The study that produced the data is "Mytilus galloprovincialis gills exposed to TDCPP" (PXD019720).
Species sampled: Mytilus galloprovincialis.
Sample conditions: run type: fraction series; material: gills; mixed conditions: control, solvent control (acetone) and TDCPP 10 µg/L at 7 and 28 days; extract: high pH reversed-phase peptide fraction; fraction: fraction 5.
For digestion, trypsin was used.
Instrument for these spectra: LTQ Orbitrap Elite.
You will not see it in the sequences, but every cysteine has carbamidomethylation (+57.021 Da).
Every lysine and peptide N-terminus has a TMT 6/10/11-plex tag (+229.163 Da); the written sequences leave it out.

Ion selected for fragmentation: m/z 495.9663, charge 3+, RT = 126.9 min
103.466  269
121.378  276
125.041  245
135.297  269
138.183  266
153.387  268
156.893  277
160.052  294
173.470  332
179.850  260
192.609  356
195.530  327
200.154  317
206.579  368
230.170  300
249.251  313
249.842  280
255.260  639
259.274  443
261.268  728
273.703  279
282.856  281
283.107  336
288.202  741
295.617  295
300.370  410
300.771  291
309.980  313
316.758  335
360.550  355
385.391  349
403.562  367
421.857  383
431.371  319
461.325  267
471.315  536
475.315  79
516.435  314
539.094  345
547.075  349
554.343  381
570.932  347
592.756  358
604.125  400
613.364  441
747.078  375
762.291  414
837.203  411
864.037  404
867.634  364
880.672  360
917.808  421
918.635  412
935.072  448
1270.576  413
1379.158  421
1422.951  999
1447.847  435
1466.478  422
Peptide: AVATTVTPLDLR (strong)
Explained intensity: 11%; Bonds covered: 3 of 11; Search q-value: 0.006; Species: Mytilus galloprovincialis; Observed mass: 1484.877 Da
Fragment matches: 288.202 = y2, 613.364 = y5, 471.315 = b3, 554.343 = b4-18, 230.170 = whole tag